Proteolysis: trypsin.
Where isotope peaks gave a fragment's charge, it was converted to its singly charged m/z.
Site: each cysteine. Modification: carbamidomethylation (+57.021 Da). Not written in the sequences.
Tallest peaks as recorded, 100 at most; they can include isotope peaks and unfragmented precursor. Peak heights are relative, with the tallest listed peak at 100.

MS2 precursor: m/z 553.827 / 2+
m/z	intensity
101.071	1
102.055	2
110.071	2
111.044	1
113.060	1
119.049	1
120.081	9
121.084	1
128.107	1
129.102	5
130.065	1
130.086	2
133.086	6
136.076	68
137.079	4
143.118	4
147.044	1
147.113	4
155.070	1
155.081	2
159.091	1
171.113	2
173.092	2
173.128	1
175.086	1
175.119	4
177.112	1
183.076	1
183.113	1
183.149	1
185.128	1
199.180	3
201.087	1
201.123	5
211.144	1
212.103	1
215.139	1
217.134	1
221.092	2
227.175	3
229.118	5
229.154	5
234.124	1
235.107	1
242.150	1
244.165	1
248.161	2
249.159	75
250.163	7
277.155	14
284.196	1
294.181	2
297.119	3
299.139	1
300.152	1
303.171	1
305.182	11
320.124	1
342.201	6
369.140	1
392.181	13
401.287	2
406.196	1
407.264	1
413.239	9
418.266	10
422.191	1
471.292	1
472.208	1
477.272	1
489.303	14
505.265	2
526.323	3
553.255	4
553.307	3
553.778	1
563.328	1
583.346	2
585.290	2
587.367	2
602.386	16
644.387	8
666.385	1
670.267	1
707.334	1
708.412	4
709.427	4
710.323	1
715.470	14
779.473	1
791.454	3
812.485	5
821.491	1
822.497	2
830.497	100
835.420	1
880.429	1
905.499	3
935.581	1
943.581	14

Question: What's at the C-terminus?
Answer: Lysine (K)

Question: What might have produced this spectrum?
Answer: YIDLLALGTK
Posterior probability: 99%

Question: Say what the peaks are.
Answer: 129.102 is y1-H2O, 130.086 is y1-NH3, 136.076 is imm(Y), 137.079 is imm(Y) isotope, 143.118 is internal-LG-CO, 147.113 is y1, 171.113 is internal-LG, 185.128 is internal-LA, 199.180 is internal-LL-CO, 201.123 is internal-ID-CO, 227.175 is internal-LL, 229.118 is internal-ID, 242.150 is internal-ALG, 248.161 is y2, 249.159 is a2, 250.163 is a2 isotope, 277.155 is b2, 305.182 is y3, 342.201 is internal-IDL, 392.181 is b3, 413.239 is internal-DLLA, 418.266 is y4, 471.292 is y5-H2O, 477.272 is a4, 489.303 is y5, 505.265 is b4, 602.386 is y6, 715.470 is y7, 812.485 is y8-H2O, 830.497 is y8, 943.581 is y9

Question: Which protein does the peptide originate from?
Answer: Hornerin-like isoform X1 (LOC104213543, A0A1U7VHN0, Nicotiana sylvestris), residues 171 to 180 (shared; other genes: 2).

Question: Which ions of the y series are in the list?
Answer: y1, y2, y3, y4, y5, y6, y7, y8 and y9.

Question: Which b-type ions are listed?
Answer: b2, b3 and b4.

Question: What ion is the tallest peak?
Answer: The peak at m/z 830.497 belongs to y8, i.e. the last 8 residues (DLLALGTK), charge 1+.